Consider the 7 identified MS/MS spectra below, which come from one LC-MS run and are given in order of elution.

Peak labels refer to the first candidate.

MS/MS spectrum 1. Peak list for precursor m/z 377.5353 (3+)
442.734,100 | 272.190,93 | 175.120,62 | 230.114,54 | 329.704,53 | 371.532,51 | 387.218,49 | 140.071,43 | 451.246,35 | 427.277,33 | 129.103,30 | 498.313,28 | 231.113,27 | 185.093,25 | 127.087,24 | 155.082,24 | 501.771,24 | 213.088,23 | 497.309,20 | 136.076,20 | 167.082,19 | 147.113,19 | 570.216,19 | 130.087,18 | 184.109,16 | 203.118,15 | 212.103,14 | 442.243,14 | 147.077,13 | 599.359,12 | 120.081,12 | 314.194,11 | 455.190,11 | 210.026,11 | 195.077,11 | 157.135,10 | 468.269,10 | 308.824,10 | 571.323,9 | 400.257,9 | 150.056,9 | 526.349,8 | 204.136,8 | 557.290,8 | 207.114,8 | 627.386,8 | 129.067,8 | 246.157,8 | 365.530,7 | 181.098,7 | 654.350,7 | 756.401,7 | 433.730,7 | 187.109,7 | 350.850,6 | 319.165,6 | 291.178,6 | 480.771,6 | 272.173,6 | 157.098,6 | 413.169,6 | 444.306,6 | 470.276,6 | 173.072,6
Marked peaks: y1+ = 175.12, y3+ = 444.31, y4++ = 272.19, y5++ = 329.70, y6++ = 387.22, y7++ = 451.25, y8++ = 501.77, b2+ = 230.11, y2-NH3+ = 314.19, y3-NH3+ = 427.28, y4-NH3+ = 526.35, y6-NH3+ = 756.40, y7-H2O++ = 442.24, y7-NH3++ = 442.73, b2-H2O+ = 212.10, b2-NH3+ = 213.09, b4-H2O+ = 455.19, b5-H2O+ = 570.22, p-H2O+++ = 371.53
Best match: QTQDDVLRR
Estimated confidence: 0.99
Chemical formula: C45H79N17O17; Calculated monoisotopic mass: 1129.5840 Da; Neutral mass: 1129.584 Da

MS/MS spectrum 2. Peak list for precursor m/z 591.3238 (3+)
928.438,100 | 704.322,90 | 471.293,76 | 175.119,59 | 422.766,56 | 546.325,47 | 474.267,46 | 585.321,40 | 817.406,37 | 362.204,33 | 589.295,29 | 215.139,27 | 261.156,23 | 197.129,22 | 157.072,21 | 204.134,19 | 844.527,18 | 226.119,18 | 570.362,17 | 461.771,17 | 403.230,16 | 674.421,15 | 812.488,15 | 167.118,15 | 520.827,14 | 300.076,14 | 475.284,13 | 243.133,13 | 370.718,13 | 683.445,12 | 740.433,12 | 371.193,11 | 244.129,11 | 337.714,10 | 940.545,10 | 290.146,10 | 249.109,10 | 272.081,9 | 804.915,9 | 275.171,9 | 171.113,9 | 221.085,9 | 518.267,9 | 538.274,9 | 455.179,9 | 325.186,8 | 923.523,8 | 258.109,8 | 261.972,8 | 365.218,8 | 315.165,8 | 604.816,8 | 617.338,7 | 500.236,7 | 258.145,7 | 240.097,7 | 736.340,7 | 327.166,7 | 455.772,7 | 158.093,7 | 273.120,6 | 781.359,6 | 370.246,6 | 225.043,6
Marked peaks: y1+ = 175.12, y2+ = 290.15, y3+ = 403.23, y4+ = 474.27, y5+ = 589.30, y6+ = 704.32, y7+ = 817.41, b2+ = 171.11, b4+ = 370.25, y1-NH3+ = 158.09, y2-NH3+ = 273.12, y8-H2O+ = 928.44, p-H2O+++ = 585.32
Best match: GLKAITNKEIDDAIDR
Estimated confidence: 0.99
Chemical formula: C75H130N22O27; Calculated monoisotopic mass: 1770.9476 Da; Neutral mass: 1770.950 Da
Apparently also in the isolation window: LEQELVPVQK (2+), giving b2+ = 243.13, y2+ = 275.17, b3+ = 371.19, y4+ = 471.29, b4+ = 500.24, y5+ = 570.36, y6+ = 683.45, y7+ = 812.49, y8+ = 940.55

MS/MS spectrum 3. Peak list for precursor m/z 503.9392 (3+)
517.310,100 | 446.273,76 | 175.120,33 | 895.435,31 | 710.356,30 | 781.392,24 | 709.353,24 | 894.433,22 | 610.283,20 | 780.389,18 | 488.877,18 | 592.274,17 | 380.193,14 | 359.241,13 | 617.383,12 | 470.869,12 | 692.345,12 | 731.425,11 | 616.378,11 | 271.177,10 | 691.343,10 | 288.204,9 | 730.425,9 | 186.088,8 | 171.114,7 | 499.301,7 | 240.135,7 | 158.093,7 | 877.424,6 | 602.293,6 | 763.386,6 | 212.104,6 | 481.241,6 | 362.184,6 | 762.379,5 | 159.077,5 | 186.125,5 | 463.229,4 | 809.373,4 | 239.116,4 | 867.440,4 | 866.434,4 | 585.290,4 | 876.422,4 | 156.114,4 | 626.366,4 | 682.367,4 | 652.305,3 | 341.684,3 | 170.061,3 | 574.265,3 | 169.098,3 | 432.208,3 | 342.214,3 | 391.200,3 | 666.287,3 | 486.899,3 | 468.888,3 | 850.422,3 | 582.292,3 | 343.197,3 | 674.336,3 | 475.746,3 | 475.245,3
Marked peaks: y1+ = 175.12, y2+ = 288.20, y3+ = 359.24, y4+ = 446.27, y5+ = 517.31, y6+ = 616.38, y7+ = 730.43, b3+ = 380.19, b4+ = 481.24, b5+ = 610.28, b6+ = 709.35, b7+ = 780.39, b8+ = 894.43, y1-NH3+ = 158.09, y2-NH3+ = 271.18, y3-NH3+ = 342.21, y5-H2O+ = 499.30, y13-NH3++ = 682.37, b3-H2O+ = 362.18, b4-H2O+ = 463.23, b5-H2O+ = 592.27, b6-H2O+ = 691.34, b7-H2O+ = 762.38, b8-H2O+ = 876.42, a5+ = 582.29, a8+ = 866.43, internal-AS = 159.08, internal-VA = 171.11, internal-AN = 186.09, internal-HT = 239.12, internal-ASAL = 343.20, a8+ isotope = 867.44
Best match: EIHTEVANVASALR
Estimated confidence: 0.99
Chemical formula: C64H108N20O22; Calculated monoisotopic mass: 1508.7947 Da; Neutral mass: 1508.796 Da

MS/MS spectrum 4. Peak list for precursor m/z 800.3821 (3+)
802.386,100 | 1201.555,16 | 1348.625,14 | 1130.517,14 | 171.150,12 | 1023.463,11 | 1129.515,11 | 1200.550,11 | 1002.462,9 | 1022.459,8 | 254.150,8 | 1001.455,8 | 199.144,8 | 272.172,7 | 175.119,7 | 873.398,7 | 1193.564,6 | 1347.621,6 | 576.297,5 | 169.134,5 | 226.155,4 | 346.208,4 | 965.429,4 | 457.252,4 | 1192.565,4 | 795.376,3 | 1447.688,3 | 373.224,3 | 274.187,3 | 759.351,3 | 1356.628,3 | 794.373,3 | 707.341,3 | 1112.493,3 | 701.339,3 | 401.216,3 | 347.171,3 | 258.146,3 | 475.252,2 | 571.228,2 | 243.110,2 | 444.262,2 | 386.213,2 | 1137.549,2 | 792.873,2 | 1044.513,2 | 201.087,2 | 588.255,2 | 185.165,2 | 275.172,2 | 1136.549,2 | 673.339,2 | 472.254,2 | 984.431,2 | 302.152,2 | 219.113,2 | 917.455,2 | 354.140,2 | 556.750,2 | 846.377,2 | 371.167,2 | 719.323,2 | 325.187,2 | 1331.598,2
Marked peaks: y2+ = 275.17, y3+ = 346.21, y4+ = 475.25, y5+ = 576.30, y6+ = 707.34, y7+ = 794.37, y9+ = 965.43, y10+ = 1022.46, y12+ = 1192.57, b2+ = 199.14, b10+ = 1044.51, y2-NH3+ = 258.15, a2+ = 171.15
Best match: VVAGFAENQQYGLGGNSMTEAQK
Estimated confidence: 0.99
Chemical formula: C102H159N29O36S; Calculated monoisotopic mass: 2398.1223 Da; Neutral mass: 2398.124 Da

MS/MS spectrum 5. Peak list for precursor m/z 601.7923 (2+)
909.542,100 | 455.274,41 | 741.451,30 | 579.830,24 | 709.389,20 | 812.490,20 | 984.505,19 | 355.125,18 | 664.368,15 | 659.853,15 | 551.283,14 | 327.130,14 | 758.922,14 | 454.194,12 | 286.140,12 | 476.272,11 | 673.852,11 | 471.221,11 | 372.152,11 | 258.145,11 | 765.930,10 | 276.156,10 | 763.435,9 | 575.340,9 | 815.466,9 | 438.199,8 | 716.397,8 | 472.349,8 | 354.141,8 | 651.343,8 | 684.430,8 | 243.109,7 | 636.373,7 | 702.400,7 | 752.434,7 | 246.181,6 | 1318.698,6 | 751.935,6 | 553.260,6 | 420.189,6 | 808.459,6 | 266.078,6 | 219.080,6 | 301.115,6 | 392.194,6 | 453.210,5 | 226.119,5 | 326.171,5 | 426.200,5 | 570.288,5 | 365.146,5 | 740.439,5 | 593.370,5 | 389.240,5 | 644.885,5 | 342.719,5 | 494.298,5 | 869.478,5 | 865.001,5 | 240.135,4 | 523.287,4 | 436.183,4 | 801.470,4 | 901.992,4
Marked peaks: y4+ = 494.30, y5+ = 593.37, y6+ = 740.44, y7+ = 869.48, y8+ = 984.51, b2+ = 219.08
Best match: SMDEFVAYLK
Estimated confidence: 0.90
Chemical formula: C55H83N11O17S; Calculated monoisotopic mass: 1201.5689 Da; Neutral mass: 1201.570 Da

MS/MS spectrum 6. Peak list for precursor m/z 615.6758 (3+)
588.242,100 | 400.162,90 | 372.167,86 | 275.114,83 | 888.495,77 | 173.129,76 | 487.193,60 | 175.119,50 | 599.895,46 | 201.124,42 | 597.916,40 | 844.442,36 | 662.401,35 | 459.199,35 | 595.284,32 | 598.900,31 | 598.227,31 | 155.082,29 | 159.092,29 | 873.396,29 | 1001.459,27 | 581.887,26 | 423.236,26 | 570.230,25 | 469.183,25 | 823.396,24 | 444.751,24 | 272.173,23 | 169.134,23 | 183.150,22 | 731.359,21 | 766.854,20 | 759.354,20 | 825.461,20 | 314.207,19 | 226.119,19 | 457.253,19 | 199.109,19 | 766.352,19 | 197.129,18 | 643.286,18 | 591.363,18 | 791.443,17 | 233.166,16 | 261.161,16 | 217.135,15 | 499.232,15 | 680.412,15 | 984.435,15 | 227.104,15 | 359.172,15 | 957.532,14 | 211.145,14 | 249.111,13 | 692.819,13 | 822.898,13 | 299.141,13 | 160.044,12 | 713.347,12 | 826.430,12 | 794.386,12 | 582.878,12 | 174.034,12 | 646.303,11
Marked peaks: y1+ = 175.12, y5+ = 591.36, y6+ = 662.40, y7+ = 791.44, y8+ = 888.50, y8++ = 444.75, b7+ = 731.36, b8+ = 844.44, b9+ = 957.53, b7-H2O+ = 713.35, b8-H2O+ = 826.43
Best match: KGESLESILPEAFAVVR
Estimated confidence: 0.90
Chemical formula: C83H137N21O26; Calculated monoisotopic mass: 1844.0044 Da; Neutral mass: 1844.006 Da

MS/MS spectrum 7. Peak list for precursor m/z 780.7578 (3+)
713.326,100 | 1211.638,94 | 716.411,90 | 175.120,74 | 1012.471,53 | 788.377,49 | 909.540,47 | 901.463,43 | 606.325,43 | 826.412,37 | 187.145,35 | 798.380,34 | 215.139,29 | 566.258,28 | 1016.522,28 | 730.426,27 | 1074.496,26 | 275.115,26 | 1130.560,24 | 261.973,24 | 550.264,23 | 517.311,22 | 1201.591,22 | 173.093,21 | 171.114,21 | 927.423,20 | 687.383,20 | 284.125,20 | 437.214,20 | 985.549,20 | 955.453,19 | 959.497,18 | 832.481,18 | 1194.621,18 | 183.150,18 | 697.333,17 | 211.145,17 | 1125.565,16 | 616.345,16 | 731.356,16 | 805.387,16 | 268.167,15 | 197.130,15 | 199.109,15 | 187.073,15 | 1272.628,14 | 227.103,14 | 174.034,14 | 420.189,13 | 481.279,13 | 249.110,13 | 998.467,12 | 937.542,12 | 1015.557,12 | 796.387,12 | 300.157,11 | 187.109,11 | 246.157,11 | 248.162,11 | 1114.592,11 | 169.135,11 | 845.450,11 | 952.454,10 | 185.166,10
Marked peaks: y1+ = 175.12, y2+ = 246.16, y5+ = 517.31, y8+ = 730.43, y9+ = 845.45, y11+ = 959.50, y12+ = 1016.52, y13+ = 1130.56, y14+ = 1201.59, y15+ = 1272.63, b2+ = 215.14, b2-H2O+ = 197.13, b10-H2O+ = 937.54, a2+ = 187.15
Best match: TLLTEAALAALAANGGGDGGVTAVAR
Estimated confidence: 0.90
Chemical formula: C99H170N30O35; Calculated monoisotopic mass: 2339.2445 Da; Neutral mass: 2339.252 Da

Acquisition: Source species: Chlamydomonas reinhardtii. The study examines how the LHC-like protein LHL4, induced by UV-B and blue light photoreceptor signalling in Chlamydomonas reinhardtii, protects photosystem II under light stress. Crosslinking mass spectrometry was applied to LHL4-containing blue native gel bands from thylakoids to map its interaction with monomeric photosystem II core complexes. Mildly lysed cells crosslinked with DMTMM, thylakoids purified and separated by BN-PAGE; LHL4 bands excised, re-crosslinked, in-gel digested; 180 min LC gradient, Orbitrap Exploris 480, stepped HCD, charge 3-8. Peptides were produced with trypsin as the protease. Instrument | Orbitrap Exploris 480.